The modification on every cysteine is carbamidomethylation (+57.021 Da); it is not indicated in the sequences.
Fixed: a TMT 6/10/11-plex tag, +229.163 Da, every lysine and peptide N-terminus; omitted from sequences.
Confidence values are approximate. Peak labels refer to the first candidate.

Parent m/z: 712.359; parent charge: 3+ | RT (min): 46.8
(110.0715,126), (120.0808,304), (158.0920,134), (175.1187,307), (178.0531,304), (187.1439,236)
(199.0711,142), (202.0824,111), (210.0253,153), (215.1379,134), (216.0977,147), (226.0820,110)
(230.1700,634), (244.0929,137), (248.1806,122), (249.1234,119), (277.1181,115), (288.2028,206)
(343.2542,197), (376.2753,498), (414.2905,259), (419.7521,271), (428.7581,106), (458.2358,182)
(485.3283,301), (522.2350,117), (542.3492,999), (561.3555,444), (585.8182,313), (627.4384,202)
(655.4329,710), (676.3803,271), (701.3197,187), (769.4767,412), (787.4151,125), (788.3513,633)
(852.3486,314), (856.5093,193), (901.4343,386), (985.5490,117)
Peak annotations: 175.12 y1; 522.24 y4; 852.35 y7; 343.25 b1; 414.29 b2; 485.33 b3; 542.35 b4; 655.43 b5; 769.48 b6; 856.51 b7; 985.55 b8; 158.09 y1-17; 458.24 y4-64; 701.32 y6-64; 901.43 y8-64; 788.35 y14-18^2; 627.44 a5; 202.08 int. NS; 216.10 int. EN-28; 226.08 int. EN-18; 244.09 int. EN; 230.17 cleaved tag
Peptide candidates:
1. LAAGLNSENALSNEAM[+15.9949]ER [99%]
Molecular formula: C84[13C]4H148N25[15N]O33S; Share of listed intensity explained: 63%; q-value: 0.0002; Neutral mass: 2134.055 Da; Order not shown by the fragments: N9-L11, S12-E14, A15-E17

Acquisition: Proteins were cut into peptides with trypsin.